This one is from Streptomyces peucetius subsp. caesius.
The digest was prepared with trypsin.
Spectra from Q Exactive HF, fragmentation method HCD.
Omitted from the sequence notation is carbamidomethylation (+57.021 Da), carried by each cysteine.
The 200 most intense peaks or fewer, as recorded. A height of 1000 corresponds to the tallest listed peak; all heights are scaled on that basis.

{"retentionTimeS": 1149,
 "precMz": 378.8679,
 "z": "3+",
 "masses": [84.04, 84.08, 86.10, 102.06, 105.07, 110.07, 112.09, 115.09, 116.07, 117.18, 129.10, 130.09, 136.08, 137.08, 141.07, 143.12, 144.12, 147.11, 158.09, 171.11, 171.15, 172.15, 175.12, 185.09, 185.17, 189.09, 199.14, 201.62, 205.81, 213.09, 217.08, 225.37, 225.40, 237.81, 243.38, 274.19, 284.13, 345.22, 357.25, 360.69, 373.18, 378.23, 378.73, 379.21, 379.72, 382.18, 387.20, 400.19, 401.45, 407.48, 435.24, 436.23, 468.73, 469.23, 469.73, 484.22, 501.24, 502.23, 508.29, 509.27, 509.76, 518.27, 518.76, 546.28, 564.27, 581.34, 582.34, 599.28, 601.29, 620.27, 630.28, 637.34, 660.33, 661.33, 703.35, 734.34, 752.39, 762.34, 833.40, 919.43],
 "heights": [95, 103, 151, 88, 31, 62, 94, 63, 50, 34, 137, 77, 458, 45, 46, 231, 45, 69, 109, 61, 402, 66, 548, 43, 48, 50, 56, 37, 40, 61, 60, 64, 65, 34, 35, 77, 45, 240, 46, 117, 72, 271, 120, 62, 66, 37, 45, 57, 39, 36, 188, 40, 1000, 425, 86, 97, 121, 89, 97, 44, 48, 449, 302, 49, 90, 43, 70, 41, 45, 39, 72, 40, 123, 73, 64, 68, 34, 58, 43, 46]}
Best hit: VVSEREPYR [99%]
Mods: none | Formula: C49H79N15O16 | Explained intensity: 57% | Cleavages seen: 6 of 8 | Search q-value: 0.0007 | From protein: Cell division protein SepF (sepF, A0ABY6I3R4) | Position in protein: 104-112 | Organism: Streptomyces peucetius | Residues the ladder does not order: S3-E4, P7-Y8
Assignments: 175.12 -> y1+, 435.24 -> y3+, 564.27 -> y4+, 360.69 -> y5++, 468.73 -> y7++, 518.27 -> y8++, 199.14 -> b2+, 158.09 -> y1-NH3+, 703.35 -> y5-NH3+, 919.43 -> y7-NH3+, 509.27 -> y8-H2O++, 509.76 -> y8-NH3++, 171.15 -> a2+, 189.09 -> int(SE-CO), 217.08 -> int(SE), 373.18 -> int(SER), 502.23 -> int(SERE), 84.04 -> immonium E-H2O, 102.06 -> immonium E, 112.09 -> immonium R-NH3, 136.08 -> immonium Y, 137.08 -> immonium Y isotope, 172.15 -> a2+ isotope, 436.23 -> y3+ isotope, 469.23 -> y7++ isotope, 469.73 -> y7++ 2nd isotope, 518.76 -> y8++ isotope